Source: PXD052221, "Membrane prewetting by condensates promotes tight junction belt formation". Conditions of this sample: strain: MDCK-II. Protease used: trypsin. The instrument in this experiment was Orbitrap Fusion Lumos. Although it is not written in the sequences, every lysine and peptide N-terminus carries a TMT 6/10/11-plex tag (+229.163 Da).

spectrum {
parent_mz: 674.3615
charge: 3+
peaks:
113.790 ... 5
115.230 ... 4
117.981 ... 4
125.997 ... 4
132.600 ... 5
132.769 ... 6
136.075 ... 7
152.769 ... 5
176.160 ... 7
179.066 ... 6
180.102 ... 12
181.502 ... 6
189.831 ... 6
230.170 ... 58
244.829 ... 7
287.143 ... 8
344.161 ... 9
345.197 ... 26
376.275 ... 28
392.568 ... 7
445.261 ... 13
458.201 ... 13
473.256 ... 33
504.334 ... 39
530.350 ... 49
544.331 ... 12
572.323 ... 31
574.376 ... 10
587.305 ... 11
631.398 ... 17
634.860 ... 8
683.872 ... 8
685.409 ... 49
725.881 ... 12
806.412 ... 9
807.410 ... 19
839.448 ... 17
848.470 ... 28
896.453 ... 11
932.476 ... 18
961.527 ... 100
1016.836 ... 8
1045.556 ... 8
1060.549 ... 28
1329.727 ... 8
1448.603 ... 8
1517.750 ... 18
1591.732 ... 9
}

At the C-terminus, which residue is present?
That is lysine (K).

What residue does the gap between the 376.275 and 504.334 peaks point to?
The gap is 128.059, which matches glutamine (Q), residue mass 128.059.

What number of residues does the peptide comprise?
Length: 13 residues.

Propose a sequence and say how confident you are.
DQVIYPDGREDQK
Certainty: 99%
Lower-ranked matches: n/a

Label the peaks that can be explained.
[(136.075, "immonium Y"), (230.170, "cleaved tag"), (345.197, "b1"), (376.275, "y1"), (445.261, "a2"), (458.201, "int(DGRE)"), (473.256, "b2"), (504.334, "y2"), (544.331, "a3"), (572.323, "b3"), (587.305, "y8^2"), (685.409, "b4"), (848.470, "b5"), (961.527, "y6"), (1060.549, "b7"), (1517.750, "b11")]

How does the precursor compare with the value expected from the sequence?
Using the theoretical m/z of 674.3616, one obtains an error of -0.2 ppm.

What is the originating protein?
ATP-binding cassette sub-family D member 3 (ABCD3, A0A8C0Q2L8), residues 654 to 666.

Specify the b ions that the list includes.
b1, b2, b3, b4, b5, b7 and b11.